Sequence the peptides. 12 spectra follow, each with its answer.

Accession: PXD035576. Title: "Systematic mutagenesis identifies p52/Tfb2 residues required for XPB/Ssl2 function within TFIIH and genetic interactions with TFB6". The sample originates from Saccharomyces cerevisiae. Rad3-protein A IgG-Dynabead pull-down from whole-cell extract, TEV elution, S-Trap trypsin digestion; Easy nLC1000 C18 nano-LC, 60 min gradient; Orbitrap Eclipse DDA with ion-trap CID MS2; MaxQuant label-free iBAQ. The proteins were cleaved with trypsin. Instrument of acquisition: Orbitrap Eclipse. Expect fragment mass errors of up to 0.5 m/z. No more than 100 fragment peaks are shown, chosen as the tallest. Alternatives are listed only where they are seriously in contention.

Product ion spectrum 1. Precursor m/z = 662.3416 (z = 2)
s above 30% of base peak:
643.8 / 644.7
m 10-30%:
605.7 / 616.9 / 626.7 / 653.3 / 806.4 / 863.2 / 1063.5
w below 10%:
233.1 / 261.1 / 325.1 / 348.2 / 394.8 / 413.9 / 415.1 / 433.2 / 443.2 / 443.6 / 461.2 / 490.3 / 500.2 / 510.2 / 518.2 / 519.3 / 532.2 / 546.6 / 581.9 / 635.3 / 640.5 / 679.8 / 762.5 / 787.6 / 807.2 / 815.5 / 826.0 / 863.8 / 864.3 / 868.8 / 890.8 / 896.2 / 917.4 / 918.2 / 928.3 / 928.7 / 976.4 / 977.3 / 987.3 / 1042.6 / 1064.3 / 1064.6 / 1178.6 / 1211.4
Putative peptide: IFSLGPAQCPYK
ID confidence: 90%
Other candidates: none in contention
Organism: Saccharomyces cerevisiae
Measured neutral mass: 1322.669 Da
Identified fragments: y4 at 510.2 | y7 at 806.4 | y8 at 863.2 | y9 at 976.4 | y10 at 1063.5 | y10²⁺ at 532.2 | y11²⁺ at 605.7 | b2 at 261.1 | b3 at 348.2 | b4 at 461.2 | b5 at 518.2 | b9 at 917.4 | b4-H2O at 443.2 | b5-H2O at 500.2 | a2 at 233.1 | a4 at 433.2 | a5 at 490.3 | parent-H2O²⁺ at 653.3 | b9+i at 918.2 | y9+i at 977.3 | y10+i at 1064.3

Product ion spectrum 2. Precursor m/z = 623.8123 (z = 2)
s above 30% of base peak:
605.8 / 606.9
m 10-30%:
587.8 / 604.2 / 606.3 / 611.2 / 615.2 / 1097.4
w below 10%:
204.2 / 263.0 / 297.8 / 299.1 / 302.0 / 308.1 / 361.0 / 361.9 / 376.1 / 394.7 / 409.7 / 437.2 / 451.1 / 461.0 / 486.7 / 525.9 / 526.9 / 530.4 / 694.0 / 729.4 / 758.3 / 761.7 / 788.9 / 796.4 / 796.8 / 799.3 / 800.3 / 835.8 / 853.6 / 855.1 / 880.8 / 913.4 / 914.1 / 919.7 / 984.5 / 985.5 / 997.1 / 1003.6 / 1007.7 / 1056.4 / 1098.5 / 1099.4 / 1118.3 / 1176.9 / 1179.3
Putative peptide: DFLLFYNAIM
ID confidence: 90%
Other candidates: none in contention
Modifications: none
Precursor mass error: -0.3 ppm
Organism: Saccharomyces cerevisiae
Measured neutral mass: 1245.610 Da
Identified fragments: y5 at 611.2 | y6 at 758.3 | b3 at 376.1 | b6 at 799.3 | b7 at 913.4 | b9 at 1097.4 | b9+i at 1098.5

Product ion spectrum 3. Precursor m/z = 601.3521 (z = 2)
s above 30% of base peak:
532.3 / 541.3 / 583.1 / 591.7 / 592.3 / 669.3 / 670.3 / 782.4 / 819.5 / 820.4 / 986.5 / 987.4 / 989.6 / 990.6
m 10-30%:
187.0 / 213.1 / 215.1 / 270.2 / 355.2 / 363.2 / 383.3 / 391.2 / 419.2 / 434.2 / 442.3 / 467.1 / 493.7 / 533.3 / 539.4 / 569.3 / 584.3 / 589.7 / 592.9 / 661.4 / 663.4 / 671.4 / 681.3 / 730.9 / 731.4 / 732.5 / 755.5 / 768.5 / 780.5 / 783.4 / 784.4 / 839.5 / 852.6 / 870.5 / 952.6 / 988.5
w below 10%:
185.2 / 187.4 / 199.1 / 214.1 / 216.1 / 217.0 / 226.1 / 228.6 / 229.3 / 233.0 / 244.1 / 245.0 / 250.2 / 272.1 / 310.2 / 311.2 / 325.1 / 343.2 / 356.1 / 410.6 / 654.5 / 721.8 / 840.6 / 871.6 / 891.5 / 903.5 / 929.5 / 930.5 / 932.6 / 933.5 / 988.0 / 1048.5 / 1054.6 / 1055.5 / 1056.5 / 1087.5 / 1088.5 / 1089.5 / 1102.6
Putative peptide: VLGLSAQVAICK
ID confidence: 90%
Other candidates: none in contention
Organism: Saccharomyces cerevisiae
Measured neutral mass: 1200.690 Da
Identified fragments: y2 at 250.2 | y3 at 363.2 | y4 at 434.2 | y5 at 533.3 | y6 at 661.4 | y7 at 732.5 | y8 at 819.5 | y9 at 932.6 | y10 at 989.6 | y11 at 1102.6 | b2 at 213.1 | b3 at 270.2 | b4 at 383.3 | b6 at 541.3 | b7 at 669.3 | b8 at 768.5 | b9 at 839.5 | b10 at 952.6 | a2 at 185.2 | a4 at 355.2 | a5 at 442.3 | parent-H2O²⁺ at 592.3 | b7+i at 670.3 | y8+i at 820.4 | b9+i at 840.6 | y10+i at 990.6

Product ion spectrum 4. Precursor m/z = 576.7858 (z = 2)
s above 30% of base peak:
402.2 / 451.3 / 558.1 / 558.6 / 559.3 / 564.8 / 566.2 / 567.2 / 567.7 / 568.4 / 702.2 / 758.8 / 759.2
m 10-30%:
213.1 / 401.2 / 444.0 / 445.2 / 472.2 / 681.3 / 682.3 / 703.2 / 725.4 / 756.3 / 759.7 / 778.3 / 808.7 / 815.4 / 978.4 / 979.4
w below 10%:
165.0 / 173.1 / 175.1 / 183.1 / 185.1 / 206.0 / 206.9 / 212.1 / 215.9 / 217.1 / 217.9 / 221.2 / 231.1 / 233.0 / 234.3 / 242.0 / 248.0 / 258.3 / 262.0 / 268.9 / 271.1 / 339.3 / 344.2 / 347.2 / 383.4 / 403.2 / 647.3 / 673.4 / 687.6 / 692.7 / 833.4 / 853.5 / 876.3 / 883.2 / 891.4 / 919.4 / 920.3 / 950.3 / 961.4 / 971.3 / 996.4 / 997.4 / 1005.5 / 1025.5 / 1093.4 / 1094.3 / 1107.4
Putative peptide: RISDDDLYR
ID confidence: 99%
Other candidates: none in contention
Modifications: none
Precursor mass error: -0.0 ppm
Organism: Saccharomyces cerevisiae
Measured neutral mass: 1151.557 Da
Identified fragments: y1 at 175.1 | y3 at 451.3 | y4 at 566.2 | y5 at 681.3 | y7 at 883.2 | y8 at 996.4 | b4 at 472.2 | b6 at 702.2 | b7 at 815.4 | b8 at 978.4 | y6-H2O at 778.3 | b8-NH3 at 961.4 | parent-H2O²⁺ at 567.7 | y5+i at 682.3 | b6+i at 703.2 | y8+i at 997.4

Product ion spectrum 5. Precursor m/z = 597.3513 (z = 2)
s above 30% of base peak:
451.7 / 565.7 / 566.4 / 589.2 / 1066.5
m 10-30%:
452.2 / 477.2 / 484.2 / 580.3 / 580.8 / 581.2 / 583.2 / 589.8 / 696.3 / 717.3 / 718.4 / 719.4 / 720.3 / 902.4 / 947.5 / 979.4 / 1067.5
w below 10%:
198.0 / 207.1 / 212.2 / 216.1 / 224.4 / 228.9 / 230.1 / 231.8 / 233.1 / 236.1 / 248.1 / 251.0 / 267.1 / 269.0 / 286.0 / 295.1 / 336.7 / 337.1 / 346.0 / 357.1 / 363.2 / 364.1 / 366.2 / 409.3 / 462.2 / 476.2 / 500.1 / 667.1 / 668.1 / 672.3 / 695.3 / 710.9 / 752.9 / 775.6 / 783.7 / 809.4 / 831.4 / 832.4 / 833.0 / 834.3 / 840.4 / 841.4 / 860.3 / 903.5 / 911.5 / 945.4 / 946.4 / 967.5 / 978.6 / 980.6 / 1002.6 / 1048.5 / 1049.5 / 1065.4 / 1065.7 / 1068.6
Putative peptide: KSFLPM[Oxidation]IITK
ID confidence: 90%
Other candidates: none in contention
Modifications: oxidation on M6
Precursor mass error: -0.8 ppm
Organism: Saccharomyces cerevisiae
Measured neutral mass: 1192.688 Da
Identified fragments: y2 at 248.1 | y6 at 718.4 | y7 at 831.4 | y8 at 978.6 | b2 at 216.1 | b3 at 363.2 | b4 at 476.2 | b8 at 946.4 | y2-H2O at 230.1 | y9-NH3 at 1048.5 | parent-NH3²⁺ at 589.2 | y9-NH3+i at 1049.5

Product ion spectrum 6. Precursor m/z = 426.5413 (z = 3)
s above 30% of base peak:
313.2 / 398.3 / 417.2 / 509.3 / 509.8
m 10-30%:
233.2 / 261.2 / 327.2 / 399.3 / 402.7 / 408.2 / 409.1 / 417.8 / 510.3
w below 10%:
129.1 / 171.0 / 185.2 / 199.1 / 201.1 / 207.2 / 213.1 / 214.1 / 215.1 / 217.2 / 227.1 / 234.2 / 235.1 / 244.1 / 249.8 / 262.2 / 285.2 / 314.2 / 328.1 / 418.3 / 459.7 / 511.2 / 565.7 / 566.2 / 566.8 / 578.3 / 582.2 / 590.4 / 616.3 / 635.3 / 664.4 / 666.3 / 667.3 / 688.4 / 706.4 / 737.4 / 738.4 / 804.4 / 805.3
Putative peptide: FLVNPECYHR
ID confidence: 90%
Other candidates: none in contention
Organism: Saccharomyces cerevisiae
Measured neutral mass: 1276.602 Da
Identified fragments: y4 at 578.3 | y6 at 804.4 | y7²⁺ at 459.7 | y8²⁺ at 509.3 | y9²⁺ at 565.7 | b2 at 261.2 | a2 at 233.2 | y6²⁺ or b7²⁺ at 402.7 | y6+i at 805.3

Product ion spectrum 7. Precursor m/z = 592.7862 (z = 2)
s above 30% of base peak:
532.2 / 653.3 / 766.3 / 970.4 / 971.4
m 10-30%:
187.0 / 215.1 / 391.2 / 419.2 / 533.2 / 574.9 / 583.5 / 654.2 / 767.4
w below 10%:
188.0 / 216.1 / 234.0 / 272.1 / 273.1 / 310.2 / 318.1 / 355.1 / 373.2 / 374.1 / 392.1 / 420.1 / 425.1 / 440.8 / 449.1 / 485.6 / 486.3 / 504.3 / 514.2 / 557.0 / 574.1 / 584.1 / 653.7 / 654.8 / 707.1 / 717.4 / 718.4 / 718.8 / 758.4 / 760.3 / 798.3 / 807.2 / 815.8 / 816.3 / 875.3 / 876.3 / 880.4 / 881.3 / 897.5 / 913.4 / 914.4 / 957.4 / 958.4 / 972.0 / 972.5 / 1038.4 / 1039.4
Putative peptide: DVGFLPMDYK
ID confidence: 99%
Other candidates: none in contention
Modifications: none
Precursor mass error: -0.4 ppm
Organism: Saccharomyces cerevisiae
Measured neutral mass: 1183.558 Da
Identified fragments: y2 at 310.2 | y5 at 653.3 | y6 at 766.3 | y7 at 913.4 | y8 at 970.4 | y8²⁺ at 485.6 | b2 at 215.1 | b3 at 272.1 | b4 at 419.2 | b5 at 532.2 | b7 at 760.3 | b8 at 875.3 | b9 at 1038.4 | b5-H2O at 514.2 | a2 at 187.0 | a4 at 391.2 | a5 at 504.3 | parent-H2O²⁺ at 583.5 | b4+i at 420.1 | b5+i at 533.2 | y6+i at 767.4 | b8+i at 876.3 | y7+i at 914.4 | y8+i at 971.4 | b9+i at 1039.4

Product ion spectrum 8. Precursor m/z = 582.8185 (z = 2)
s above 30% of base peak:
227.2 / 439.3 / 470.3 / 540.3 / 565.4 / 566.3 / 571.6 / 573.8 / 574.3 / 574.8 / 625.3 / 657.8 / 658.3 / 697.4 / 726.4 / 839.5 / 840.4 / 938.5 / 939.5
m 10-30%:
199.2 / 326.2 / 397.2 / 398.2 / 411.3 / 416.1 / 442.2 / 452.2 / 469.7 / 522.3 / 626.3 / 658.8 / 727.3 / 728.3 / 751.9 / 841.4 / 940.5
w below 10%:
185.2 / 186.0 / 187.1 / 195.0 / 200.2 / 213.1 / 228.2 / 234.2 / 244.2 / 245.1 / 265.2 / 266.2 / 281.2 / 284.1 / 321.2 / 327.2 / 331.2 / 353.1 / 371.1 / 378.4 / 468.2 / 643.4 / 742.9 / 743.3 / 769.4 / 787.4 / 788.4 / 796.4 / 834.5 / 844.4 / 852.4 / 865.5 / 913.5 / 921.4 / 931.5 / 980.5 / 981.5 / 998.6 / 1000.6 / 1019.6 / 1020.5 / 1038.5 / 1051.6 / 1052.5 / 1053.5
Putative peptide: LLVLTCGSGSSK
ID confidence: 90%
Other candidates: none in contention
Organism: Saccharomyces cerevisiae
Measured neutral mass: 1163.622 Da
Identified fragments: y2 at 234.2 | y3 at 321.2 | y4 at 378.4 | y6 at 522.3 | y7 at 625.3 | y8 at 726.4 | y9 at 839.5 | y10 at 938.5 | y10²⁺ at 469.7 | y11 at 1051.6 | b2 at 227.2 | b3 at 326.2 | b4 at 439.3 | b5 at 540.3 | b6 at 643.4 | b8 at 787.4 | b9 at 844.4 | b10 at 931.5 | y10-NH3 at 921.4 | b8-H2O at 769.4 | b10-H2O at 913.5 | b11-H2O at 1000.6 | a2 at 199.2 | a4 at 411.3 | parent-H2O²⁺ at 574.3 | parent-NH3²⁺ at 574.8 | y7+i at 626.3 | y8+i at 727.3 | y9+i at 840.4 | y10+i at 939.5 | y11+i at 1052.5

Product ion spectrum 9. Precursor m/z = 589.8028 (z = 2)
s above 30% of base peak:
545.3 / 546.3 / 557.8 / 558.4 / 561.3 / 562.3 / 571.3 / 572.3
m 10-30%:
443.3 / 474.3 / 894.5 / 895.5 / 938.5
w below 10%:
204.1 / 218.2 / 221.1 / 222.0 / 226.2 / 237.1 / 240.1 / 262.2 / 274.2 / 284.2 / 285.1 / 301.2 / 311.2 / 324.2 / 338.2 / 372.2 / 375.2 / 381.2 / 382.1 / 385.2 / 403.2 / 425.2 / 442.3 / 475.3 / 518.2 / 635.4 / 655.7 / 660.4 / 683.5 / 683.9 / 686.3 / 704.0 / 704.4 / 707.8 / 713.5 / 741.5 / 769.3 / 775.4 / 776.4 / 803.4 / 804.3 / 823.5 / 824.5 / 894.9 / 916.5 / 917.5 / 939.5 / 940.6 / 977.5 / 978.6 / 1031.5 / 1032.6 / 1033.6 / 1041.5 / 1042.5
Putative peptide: HM[Oxidation]ASTIALYR
ID confidence: 90%
Other candidates: none in contention
Modifications: oxidation on M2
Precursor mass error: -0.3 ppm
Organism: Saccharomyces cerevisiae
Measured neutral mass: 1177.591 Da
Identified fragments: y8 at 894.5 | y9 at 1041.5 | b2 at 285.1 | b4 at 443.3 | b4-H2O at 425.2 | y9+i at 1042.5

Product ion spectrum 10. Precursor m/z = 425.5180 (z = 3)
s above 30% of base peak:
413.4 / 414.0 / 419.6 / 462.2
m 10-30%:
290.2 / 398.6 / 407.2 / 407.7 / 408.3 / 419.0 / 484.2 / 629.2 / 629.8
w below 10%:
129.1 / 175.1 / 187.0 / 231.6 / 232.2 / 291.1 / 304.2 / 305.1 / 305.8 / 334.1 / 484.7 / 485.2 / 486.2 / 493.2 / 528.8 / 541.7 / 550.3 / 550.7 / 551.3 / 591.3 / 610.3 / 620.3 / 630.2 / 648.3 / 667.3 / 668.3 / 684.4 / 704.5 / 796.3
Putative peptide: QVHFDGEGDDR
ID confidence: 98%
Other candidates: none in contention
Modifications: none
Precursor mass error: -0.1 ppm
Organism: Saccharomyces cerevisiae
Measured neutral mass: 1273.532 Da
Identified fragments: y1 at 175.1 | y2 at 290.2 | y4 at 462.2 | y4²⁺ at 231.6 | y5 at 591.3 | y6 at 648.3 | b6 at 684.4 | b7²⁺ at 407.2 | b9²⁺ at 493.2 | b10²⁺ at 550.7 | b5-NH3 at 610.3 | b6-NH3 at 667.3 | b7-NH3 at 796.3 | b7-H2O²⁺ or b7-NH3²⁺ at 398.6 | b9-H2O²⁺ or a4 at 484.2 | parent-H2O³⁺ at 419.6

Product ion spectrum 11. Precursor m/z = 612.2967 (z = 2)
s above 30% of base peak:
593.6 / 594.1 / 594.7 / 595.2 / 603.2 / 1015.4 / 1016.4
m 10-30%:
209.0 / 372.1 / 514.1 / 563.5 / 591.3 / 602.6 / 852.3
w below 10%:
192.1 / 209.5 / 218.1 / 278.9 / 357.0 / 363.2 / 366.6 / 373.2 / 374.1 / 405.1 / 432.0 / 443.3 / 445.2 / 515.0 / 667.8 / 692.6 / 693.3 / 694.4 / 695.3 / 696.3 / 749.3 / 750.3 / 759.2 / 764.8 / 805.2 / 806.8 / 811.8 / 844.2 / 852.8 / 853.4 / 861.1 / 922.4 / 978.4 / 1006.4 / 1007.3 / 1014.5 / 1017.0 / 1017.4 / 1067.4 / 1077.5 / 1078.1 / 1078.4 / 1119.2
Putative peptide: AHYCGTPYLAK
ID confidence: 90%
Other candidates: none in contention
Organism: Saccharomyces cerevisiae
Measured neutral mass: 1222.579 Da
Identified fragments: y5 at 591.3 | y7 at 749.3 | y8 at 852.3 | y9 at 1015.4 | b2 at 209.0 | b3 at 372.1 | b9 at 1006.4 | b10 at 1077.5 | b5-H2O at 514.1 | parent-H2O²⁺ at 603.2 | b3+i at 373.2 | y7+i at 750.3 | b9+i at 1007.3 | y9+i at 1016.4

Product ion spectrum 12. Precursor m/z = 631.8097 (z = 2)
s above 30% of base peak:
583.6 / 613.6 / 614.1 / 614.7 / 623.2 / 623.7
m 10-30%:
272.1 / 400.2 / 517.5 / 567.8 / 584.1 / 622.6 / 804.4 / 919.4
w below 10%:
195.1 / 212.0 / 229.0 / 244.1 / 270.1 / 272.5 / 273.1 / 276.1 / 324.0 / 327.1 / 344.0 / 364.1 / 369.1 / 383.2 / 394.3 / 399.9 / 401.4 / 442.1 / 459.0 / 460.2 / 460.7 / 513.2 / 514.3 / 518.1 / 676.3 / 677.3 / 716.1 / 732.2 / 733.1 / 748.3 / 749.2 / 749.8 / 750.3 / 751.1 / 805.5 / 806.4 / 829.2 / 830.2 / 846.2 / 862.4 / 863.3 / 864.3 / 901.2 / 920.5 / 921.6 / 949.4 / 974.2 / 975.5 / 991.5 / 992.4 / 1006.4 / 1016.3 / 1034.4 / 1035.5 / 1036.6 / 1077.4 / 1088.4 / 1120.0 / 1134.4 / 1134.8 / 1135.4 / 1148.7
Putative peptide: NNDDQYLKPR
ID confidence: 99%
Other candidates: none in contention
Modifications: none
Precursor mass error: -0.2 ppm
Organism: Saccharomyces cerevisiae
Measured neutral mass: 1261.605 Da
Identified fragments: y2 at 272.1 | y3 at 400.2 | y4 at 513.2 | y5 at 676.3 | y6 at 804.4 | y7 at 919.4 | y7²⁺ at 460.2 | y8 at 1034.4 | y8²⁺ at 517.5 | b2 at 229.0 | b4 at 459.0 | b7 at 863.3 | b8 at 991.5 | b9 at 1088.4 | y3-NH3 at 383.2 | y8-H2O at 1016.3 | b2-NH3 at 212.0 | b4-NH3 at 442.1 | b6-H2O at 732.2 | b6-NH3 at 733.1 | b7-NH3 at 846.2 | parent-H2O²⁺ at 623.2 | parent-NH3²⁺ at 623.7 | y3+i at 401.4 | y4+i at 514.3 | y5+i at 677.3 | y6+i at 805.5 | b7+i at 864.3 | y7+i at 920.5 | b8+i at 992.4 | y8+i at 1035.5